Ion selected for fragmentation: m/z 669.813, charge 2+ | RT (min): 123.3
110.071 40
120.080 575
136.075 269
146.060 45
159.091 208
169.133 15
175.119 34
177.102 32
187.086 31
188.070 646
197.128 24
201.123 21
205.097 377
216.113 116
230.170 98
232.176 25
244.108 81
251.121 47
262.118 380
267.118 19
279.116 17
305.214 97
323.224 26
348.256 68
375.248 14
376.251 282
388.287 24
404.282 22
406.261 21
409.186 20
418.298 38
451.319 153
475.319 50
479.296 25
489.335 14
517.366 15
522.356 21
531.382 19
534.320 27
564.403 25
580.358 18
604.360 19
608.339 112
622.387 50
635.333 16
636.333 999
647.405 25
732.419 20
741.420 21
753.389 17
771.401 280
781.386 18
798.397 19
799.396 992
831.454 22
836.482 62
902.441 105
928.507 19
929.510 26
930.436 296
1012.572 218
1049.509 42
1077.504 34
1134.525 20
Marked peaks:
205.097  y1 +W
262.118  y2 +G
409.186  y3 +F
376.251  b1 +[+304.2071]-A
636.333  b3 +ME
799.396  b4 +Y
930.436  b5 +M
1077.504  b6 +F
1134.525  b7 +G
187.086  y1-H2O
244.108  y2-H2O
781.386  b4-H2O
348.256  a1
479.296  a2
608.339  a3
771.401  a4
902.441  a5
1049.509  a6
251.121  internal-MF-CO
279.116  internal-MF
120.080  F immonium
136.075  Y immonium
159.091  W immonium
305.214  whole tag
Peptide call: [+304.2071]-AMEYMFGW
Posterior probability: 0.99
Modifications: a TMTpro tag on the N-terminus | Formula: C57[13C]7H88N10[15N]2O15S2 | Share of listed intensity explained: 72% | Source protein: Nucleoporin NUP35 (Nup35, Q8R4R6) | Protein's organism: Mus musculus | Neutral mass: 1337.611 Da

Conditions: Origin (species): Mus musculus. Conditions of this sample: material: chondrocytes; extract: total protein (unenriched); fraction: 11. The protease used was trypsin. Acquired on Orbitrap Fusion Lumos.